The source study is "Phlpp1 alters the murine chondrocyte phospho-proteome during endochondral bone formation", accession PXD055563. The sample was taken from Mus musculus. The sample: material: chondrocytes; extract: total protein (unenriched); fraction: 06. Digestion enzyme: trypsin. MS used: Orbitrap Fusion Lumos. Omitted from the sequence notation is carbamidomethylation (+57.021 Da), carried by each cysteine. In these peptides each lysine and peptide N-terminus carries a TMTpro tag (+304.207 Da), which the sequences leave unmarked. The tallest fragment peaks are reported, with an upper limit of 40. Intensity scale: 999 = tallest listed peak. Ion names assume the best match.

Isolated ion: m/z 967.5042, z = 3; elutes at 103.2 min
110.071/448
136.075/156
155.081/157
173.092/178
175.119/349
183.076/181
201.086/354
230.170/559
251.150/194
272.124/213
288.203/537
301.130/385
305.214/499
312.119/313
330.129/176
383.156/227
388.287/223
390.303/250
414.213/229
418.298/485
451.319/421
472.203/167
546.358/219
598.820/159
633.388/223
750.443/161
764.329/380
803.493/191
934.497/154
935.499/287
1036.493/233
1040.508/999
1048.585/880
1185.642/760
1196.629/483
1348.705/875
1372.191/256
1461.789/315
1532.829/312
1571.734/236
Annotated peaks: nothing assigned
Matches: unassigned
Measured neutral mass: 2899.491 Da